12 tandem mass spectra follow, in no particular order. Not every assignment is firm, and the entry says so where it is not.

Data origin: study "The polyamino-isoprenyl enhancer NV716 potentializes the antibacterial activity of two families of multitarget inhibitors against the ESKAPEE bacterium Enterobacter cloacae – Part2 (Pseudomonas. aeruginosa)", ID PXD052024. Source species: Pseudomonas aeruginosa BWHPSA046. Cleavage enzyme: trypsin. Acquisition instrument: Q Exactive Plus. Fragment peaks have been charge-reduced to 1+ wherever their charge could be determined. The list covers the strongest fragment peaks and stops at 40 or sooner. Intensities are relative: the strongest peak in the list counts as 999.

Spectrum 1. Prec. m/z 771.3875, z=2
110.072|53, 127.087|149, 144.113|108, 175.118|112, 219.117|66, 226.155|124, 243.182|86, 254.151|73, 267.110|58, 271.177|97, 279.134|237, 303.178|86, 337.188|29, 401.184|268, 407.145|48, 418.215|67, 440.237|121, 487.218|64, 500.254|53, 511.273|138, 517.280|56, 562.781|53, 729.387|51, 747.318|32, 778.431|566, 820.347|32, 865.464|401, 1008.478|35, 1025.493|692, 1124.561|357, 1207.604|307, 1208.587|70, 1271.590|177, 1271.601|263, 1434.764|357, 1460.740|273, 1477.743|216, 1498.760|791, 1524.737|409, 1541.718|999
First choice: K[Carbamyl]VM[Oxidation]VC[Carbamidomethyl]SPGLAHQR (prob. 75%) or [Carbamyl]-KVM[Oxidation]VC[Carbamidomethyl]SPGLAHQR (prob. 10%)
The fragments leave the site open.
Organism: Pseudomonas aeruginosa
Observed mass: 1540.760 Da
Peak annotations for the leading candidate: immonium H = 110.072 | a1 = 144.113 | y1 = 175.118 | a2 = 243.182 | b2-NH3 = 254.151 | b2 = 271.177 | y2 = 303.178 | b3-NH3 = 401.184 | internal M[Oxidation]VC[Carbamidomethyl] = 407.145 | b3 = 418.215 | y3 = 440.237 | b4-NH3 = 500.254 | y4 = 511.273 | b4 = 517.280 | y10 2+ = 562.781 | b6-NH3 = 747.318 | y7 = 778.431 | y8 = 865.464 | y9-NH3 = 1008.478 | y9 = 1025.493 | y10 = 1124.561 | y11-CH4SO = 1207.604 | y11 = 1271.601

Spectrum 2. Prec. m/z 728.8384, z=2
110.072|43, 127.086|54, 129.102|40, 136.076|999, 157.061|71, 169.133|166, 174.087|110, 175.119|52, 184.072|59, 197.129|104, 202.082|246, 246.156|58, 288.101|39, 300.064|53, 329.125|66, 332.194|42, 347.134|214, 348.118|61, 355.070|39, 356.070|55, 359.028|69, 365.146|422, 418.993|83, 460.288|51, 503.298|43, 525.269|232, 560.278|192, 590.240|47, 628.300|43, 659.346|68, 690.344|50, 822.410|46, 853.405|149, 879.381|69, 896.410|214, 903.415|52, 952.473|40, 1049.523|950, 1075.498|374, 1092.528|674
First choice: no peptide assigned
Observed mass: 1455.662 Da

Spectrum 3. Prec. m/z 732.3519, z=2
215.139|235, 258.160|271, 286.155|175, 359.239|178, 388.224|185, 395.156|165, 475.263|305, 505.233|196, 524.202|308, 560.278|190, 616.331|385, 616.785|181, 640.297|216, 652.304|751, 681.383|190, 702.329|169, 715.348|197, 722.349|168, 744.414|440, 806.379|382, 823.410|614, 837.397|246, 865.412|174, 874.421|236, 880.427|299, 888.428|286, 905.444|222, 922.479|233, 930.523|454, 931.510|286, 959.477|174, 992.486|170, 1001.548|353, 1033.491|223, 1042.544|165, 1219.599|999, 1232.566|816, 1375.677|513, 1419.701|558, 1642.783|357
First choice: ESDEASVQAWALR at M+2 (prob. 65%)
Observed mass: 1462.689 Da (M+2 peak)
Peak annotations: y3 = 359.239 | precursor-H2O 2+ = 722.349 | y6 = 744.414 | y8 = 930.523 | y9 = 1001.548

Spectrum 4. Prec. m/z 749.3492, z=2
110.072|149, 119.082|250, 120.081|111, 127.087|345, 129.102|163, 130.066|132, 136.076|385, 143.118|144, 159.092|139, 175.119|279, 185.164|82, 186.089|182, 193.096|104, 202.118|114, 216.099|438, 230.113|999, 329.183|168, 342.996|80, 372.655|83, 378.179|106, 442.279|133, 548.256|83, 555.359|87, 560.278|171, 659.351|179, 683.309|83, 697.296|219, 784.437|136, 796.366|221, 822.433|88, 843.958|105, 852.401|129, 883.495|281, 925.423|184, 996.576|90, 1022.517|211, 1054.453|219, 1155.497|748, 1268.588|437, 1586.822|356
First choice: TQLTEEVFD[Carbamidomethyl]C[Carbamidomethyl]AK (prob. 75%)
Observed mass: 1496.684 Da
Peak annotations: immonium F = 120.081 | y1-H2O = 129.102 | a2 = 202.118 | b2 = 230.113 | y3 = 378.179 | y5 = 697.296 | y6 = 796.366 | y8 = 1054.453 | y9 = 1155.497 | y10 = 1268.588

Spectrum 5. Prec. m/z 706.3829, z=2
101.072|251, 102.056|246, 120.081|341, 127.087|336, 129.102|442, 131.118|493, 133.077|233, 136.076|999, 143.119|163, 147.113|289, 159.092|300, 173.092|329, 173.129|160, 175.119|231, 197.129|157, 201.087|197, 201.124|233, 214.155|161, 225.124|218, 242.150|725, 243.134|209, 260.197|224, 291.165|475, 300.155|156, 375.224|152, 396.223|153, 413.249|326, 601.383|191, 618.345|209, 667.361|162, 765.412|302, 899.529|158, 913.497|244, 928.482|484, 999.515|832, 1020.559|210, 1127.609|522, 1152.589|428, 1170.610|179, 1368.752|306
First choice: LQK[Carbamyl]AYFDLVSGK (prob. 90%)
Mass error: +0.4 ppm
Matched intensity: 55%
Organism: Pseudomonas aeruginosa
Observed mass: 1410.751 Da
Order taken from the database: L1-Q2, D7-V9, S10-G11
Peak annotations: immonium Q = 101.072 | immonium F = 120.081 | y1-H2O = 129.102 | immonium Y = 136.076 | y1 = 147.113 | a2 = 214.155 | b2-NH3 = 225.124 | b2 = 242.150 | y3 = 291.165 | b3-NH3 = 396.223 | b3 = 413.249 | y6 = 618.345 | y7 = 765.412 | y8 = 928.482 | y9 = 999.515 | y10-H2O = 1152.589 | y10 = 1170.610

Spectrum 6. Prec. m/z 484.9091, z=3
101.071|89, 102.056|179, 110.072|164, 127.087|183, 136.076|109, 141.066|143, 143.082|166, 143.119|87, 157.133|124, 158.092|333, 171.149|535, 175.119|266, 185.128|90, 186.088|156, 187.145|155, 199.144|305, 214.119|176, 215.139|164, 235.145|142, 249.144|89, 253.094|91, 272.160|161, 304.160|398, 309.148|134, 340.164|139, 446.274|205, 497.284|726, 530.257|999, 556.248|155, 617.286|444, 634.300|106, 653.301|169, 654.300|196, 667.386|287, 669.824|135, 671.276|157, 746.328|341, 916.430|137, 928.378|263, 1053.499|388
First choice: VVAAAIEQN[Deamidated]HDER (prob. 98%)
Mass error: +3.4 ppm
Matched intensity: 33%
Organism: Pseudomonas aeruginosa
Observed mass: 1451.705 Da
Order taken from the database: A3-I6, E7-Q8, H10-D11
Peak annotations: immonium Q = 101.071 | immonium E = 102.056 | immonium H = 110.072 | y1-NH3 = 158.092 | a2 = 171.149 | y1 = 175.119 | b2 = 199.144 | internal AAA = 214.119 | y2 = 304.160 | y4 = 556.248 | y5 = 671.276 | y7 = 928.378

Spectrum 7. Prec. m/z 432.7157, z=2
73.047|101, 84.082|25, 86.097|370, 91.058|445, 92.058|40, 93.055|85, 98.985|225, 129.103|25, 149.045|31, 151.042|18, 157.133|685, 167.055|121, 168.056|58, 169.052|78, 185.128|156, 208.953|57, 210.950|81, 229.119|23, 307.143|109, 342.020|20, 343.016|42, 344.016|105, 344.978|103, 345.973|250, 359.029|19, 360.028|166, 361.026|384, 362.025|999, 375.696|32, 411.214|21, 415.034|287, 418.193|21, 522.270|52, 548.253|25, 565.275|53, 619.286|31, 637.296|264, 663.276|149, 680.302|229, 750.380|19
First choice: ALDSK[Carbamyl]C[Carbamidomethyl]K (prob. 80%) or [Carbamyl]-ALDSKC[Carbamidomethyl]K (prob. 5%)
The fragments leave the site open.
Organism: Pseudomonas aeruginosa
Observed mass: 863.417 Da
Peak annotations for the leading candidate: immonium K-NH3 = 84.082 | immonium L/I = 86.097 | y1-H2O = 129.103 | a2 = 157.133 | b2 = 185.128 | y2 = 307.143 | y4-NH3 = 548.253 | y4 = 565.275 | y5-NH3 = 663.276 | y5 = 680.302

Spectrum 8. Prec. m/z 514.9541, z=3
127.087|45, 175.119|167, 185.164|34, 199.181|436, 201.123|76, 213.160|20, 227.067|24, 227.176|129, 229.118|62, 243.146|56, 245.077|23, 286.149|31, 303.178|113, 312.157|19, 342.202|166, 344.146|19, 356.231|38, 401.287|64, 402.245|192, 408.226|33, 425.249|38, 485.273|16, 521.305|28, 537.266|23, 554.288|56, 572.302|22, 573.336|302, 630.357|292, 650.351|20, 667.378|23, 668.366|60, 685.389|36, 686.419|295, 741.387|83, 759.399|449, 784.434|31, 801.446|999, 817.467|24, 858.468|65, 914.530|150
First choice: AK[Carbamyl]LESLVEDLVQR (prob. 75%) or [Carbamyl]-AKLESLVEDLVQR (prob. 10%)
The fragments leave the site open.
Organism: Pseudomonas aeruginosa
Observed mass: 1541.840 Da
Peak annotations for the leading candidate: y1 = 175.119 | b2 = 243.146 | y2-NH3 = 286.149 | y2 = 303.178 | internal LVE = 342.202 | internal VED = 344.146 | b3 = 356.231 | y3 = 402.245 | b4 = 485.273 | b5-H2O = 554.288 | b5 = 572.302 | y5 = 630.357 | b6-H2O = 667.378 | b6-NH3 = 668.366 | b6 = 685.389 | y6-H2O = 741.387 | y6 = 759.399 | y7 = 858.468

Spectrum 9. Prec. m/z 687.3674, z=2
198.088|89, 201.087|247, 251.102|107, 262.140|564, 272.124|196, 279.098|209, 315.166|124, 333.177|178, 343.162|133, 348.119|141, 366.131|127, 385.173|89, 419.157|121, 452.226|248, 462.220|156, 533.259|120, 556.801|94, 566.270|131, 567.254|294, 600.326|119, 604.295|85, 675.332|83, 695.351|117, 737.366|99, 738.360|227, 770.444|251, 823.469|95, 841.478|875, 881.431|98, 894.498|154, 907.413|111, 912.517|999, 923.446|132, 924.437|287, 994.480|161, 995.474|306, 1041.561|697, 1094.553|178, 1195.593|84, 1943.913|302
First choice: LSIK[Carbamyl]DVAAAEASGV (prob. 90%)
Mass error: +0.3 ppm
Matched intensity: 57%
Organism: Pseudomonas aeruginosa
Observed mass: 1372.720 Da
Order taken from the database: L1-V6, S12-V14
Peak annotations: internal AE = 201.087 | y3 = 262.140 | internal AAE = 272.124 | y4-H2O = 315.166 | y4 = 333.177 | internal AAAE = 343.162 | y5 = 462.220 | y6 = 533.259 | b11 2+ = 556.801 | y7 = 604.295 | y8 = 675.332 | b7 = 770.444 | b8-H2O = 823.469 | b8 = 841.478 | b9-H2O = 894.498 | b9 = 912.517 | b10 = 1041.561

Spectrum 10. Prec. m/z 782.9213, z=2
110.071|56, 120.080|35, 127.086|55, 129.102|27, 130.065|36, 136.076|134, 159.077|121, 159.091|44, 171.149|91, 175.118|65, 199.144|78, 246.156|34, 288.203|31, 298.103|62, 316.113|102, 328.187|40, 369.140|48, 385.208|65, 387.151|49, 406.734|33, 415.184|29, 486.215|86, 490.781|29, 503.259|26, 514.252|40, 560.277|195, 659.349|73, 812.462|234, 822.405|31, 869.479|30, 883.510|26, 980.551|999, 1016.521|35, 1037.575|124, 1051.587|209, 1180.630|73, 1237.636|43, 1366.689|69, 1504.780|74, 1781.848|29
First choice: VVE[Carbamidomethyl]EAPAPGLGAELR (prob. 60%) or VVEE[Carbamidomethyl]APAPGLGAELR (prob. 15%)
The fragments leave the site open.
Observed mass: 1563.828 Da
Peak annotations for the leading candidate: a2 = 171.149 | y1 = 175.118 | b2 = 199.144 | y2 = 288.203 | internal E[Carbamidomethyl]E-H2O = 298.103 | internal E[Carbamidomethyl]E = 316.113 | internal E[Carbamidomethyl]EA-H2O = 369.140 | b3 = 385.208 | internal E[Carbamidomethyl]EA = 387.151 | y8 2+ = 406.734 | internal VE[Carbamidomethyl]E = 415.184 | y10 2+ = 490.781 | b4 = 514.252 | y8 = 812.462 | y10 = 980.551 | y11 = 1051.587 | y12 = 1180.630 | y13 = 1366.689

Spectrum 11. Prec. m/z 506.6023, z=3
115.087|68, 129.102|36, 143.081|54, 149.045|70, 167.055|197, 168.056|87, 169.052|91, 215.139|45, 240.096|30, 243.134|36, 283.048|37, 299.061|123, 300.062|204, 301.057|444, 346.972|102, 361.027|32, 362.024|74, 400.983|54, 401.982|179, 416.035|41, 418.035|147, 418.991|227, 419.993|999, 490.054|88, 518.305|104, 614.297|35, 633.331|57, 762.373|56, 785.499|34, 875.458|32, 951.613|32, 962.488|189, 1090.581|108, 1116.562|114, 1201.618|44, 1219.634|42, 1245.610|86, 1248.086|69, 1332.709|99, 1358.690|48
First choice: not identified
Observed mass: 1516.785 Da

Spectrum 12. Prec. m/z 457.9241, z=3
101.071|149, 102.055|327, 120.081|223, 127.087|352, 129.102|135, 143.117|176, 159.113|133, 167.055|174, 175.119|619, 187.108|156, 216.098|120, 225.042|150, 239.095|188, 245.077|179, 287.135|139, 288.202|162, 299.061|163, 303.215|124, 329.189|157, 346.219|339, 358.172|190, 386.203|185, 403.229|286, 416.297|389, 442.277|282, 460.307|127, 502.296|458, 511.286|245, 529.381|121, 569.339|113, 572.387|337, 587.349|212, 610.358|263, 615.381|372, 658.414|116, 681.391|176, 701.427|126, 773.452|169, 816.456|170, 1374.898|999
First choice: VSQAAVDELLK[Carbamyl]R (prob. 85%)
Mass error: -1.0 ppm
Matched intensity: 35%
Observed mass: 1370.750 Da
Order taken from the database: V1-S2, Q3-A4, A5-V6
Peak annotations: immonium Q = 101.071 | immonium E = 102.055 | a2 = 159.113 | y1 = 175.119 | b2 = 187.108 | internal SQA = 287.135 | y2-NH3 = 329.189 | y2 = 346.219 | internal SQAA = 358.172 | b4 = 386.203 | y3-NH3 = 442.277 | y4 = 572.387 | y5 = 701.427 | y6 = 816.456